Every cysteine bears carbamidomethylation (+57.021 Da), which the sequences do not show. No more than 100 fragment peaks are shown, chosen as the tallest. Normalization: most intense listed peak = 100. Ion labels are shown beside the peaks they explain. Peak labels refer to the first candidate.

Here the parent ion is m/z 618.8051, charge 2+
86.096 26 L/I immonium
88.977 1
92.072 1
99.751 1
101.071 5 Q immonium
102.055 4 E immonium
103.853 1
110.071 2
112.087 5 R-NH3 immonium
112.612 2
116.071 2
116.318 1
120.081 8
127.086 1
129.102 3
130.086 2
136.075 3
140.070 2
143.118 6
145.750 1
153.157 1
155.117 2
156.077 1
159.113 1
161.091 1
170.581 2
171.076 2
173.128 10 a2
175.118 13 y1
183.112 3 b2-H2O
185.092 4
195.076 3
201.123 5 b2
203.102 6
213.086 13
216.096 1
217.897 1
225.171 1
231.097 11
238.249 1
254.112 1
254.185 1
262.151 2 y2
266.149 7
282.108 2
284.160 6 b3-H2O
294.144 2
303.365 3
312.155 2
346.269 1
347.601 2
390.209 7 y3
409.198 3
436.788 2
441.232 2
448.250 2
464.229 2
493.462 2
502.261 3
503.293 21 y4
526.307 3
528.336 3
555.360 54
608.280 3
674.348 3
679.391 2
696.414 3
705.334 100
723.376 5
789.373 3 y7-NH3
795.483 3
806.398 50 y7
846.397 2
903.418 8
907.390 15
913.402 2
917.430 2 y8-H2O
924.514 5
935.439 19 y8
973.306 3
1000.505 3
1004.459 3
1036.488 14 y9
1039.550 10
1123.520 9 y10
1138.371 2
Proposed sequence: LSTETSDIQSR
Reliability: firm, 99%
Modifications: none | Elemental formula: C49H85N15O22 | Calculated monoisotopic mass: 1235.5994 Da | Error: -3.0 ppm | Bonds covered: 8 of 10 | Order not fixed by the main ion series: T5-D7
Another precursor seems to contribute: ETVSDPCSSVR/2 at m/z 618.78, with b2 231.097, y4 448.250, y5 608.280, y6 705.334, y8 907.390

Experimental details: Biological source: Schistosoma mansoni. Sample details: material: esophageal fragment of adult worm; time: adult, 45 days after mouse infection. Digestion: trypsin. Instrument: Q Exactive HF.